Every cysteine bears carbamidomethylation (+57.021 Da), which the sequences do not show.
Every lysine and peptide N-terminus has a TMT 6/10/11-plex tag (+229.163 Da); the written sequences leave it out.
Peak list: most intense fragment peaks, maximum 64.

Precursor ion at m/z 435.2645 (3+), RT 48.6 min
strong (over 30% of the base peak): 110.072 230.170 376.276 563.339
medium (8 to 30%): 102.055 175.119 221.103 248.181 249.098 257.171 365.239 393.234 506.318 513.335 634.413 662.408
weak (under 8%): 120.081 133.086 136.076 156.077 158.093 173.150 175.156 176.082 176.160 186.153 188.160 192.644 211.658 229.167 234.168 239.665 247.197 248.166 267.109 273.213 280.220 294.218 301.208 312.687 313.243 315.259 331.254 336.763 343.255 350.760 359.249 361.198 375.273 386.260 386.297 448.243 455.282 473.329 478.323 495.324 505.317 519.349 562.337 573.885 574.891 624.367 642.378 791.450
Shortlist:
#1 YIGVEHK 0.99
Error: +1.2 ppm; Explained intensity: 73%; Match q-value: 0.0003; Neutral mass: 1302.772 Da; Order taken from the database: none
Ions assigned: [(102.055, "immonium E"), (110.072, "immonium H"), (136.076, "immonium Y"), (230.170, "whole tag"), (249.098, "int EH-H2O"), (257.171, "y2++"), (267.109, "int EH"), (312.687, "y3-H2O++"), (359.249, "y1-NH3"), (365.239, "a1"), (376.276, "y1"), (393.234, "b1"), (478.323, "a2"), (495.324, "y2-H2O"), (506.318, "b2"), (513.335, "y2"), (563.339, "b3"), (624.367, "y3-H2O"), (634.413, "a4"), (642.378, "y3"), (662.408, "b4"), (791.450, "b5")]

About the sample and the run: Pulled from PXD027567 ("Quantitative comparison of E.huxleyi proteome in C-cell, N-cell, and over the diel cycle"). The material is from Emiliania huxleyi. Digestion: trypsin. The instrument in this experiment was Q Exactive HF; ions were fragmented by HCD.